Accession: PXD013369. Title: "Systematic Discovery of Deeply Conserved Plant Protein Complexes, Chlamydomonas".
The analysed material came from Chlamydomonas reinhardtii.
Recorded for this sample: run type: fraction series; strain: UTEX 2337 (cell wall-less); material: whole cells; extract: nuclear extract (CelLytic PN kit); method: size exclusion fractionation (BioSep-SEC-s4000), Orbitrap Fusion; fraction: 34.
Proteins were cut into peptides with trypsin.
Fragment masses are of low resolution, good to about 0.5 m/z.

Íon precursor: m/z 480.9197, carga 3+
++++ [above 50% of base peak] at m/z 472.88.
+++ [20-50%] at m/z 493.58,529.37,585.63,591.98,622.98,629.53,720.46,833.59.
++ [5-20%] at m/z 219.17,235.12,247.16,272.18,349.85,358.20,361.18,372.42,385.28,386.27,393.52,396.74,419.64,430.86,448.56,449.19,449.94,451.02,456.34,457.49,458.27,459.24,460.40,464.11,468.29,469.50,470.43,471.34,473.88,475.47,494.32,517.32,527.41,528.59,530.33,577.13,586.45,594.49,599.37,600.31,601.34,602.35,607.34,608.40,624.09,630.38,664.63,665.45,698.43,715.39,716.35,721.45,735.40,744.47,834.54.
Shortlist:
  RGEGAGAVSEAALPR, probability 99%
PTMs: none; Chemical formula: C59H101N21O21; Error: -7.5 ppm; Intensity explained: 17%; Bond coverage: 8 of 14; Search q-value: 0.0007; From protein: KANL3/Tex30 alpha/beta hydrolase-like domain-containing protein (CHLRE_16g660024v5, A0A2K3CTH3); Residues: 279-293
Identified fragments: 272.18 = y2; 349.85 = b8²⁺; 372.42 = y7²⁺; 385.28 = y3; 393.52 = b9²⁺; 456.34 = y4; 471.34 = b5; 493.58 = b11²⁺; 527.41 = y5; 585.63 = b13²⁺; 599.37 = b7; 698.43 = b8